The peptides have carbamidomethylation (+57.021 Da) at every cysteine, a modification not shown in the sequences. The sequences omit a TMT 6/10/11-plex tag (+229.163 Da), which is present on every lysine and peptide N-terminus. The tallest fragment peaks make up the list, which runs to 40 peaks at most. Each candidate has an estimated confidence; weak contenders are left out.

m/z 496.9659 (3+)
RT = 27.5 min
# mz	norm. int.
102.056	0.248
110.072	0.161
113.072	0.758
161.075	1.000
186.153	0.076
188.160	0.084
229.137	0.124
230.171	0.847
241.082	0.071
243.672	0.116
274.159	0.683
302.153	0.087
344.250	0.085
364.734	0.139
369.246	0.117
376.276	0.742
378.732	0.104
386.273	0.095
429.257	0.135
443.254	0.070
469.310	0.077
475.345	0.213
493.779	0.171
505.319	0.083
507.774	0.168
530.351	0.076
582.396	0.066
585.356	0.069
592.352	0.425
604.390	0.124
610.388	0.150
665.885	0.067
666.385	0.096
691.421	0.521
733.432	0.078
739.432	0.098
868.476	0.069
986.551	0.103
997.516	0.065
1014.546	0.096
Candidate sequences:
  RQLEEEVK, 99%
Modifications: only the fixed ones; Elemental formula: C59[13C]8H115N15[15N]2O20; Monoisotopic mass: 1487.8713 Da; Mass error: +3.0 ppm; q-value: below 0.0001; Precursor neutral mass: 1487.876 Da; Residues whose order the peaks leave open: Q2-E4
Annotation: {"y1 +K": 376.276, "y2 +V": 475.345, "y3 +E": 604.390, "y4 +E": 733.432, "b1 +R": 386.273, "b4(2+) +QLE": 378.732, "b5(2+) +E": 443.254, "b6 +E": 1014.546, "b6(2+)": 507.774, "b3-NH3": 610.388, "b4-NH3": 739.432, "b5-NH3": 868.476, "b6-NH3": 997.516, "a6": 986.551, "Imm-E": 102.056, "tag ion": 230.171}

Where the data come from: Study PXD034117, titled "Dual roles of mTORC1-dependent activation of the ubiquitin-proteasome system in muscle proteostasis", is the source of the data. The sample analysed here came from Mus musculus. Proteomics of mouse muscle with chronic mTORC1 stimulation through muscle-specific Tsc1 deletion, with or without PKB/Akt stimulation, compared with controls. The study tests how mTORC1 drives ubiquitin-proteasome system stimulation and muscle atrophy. Conditions of this sample: material: skeletal muscle. Cleavage enzyme: trypsin. Which instrument? Q Exactive HF.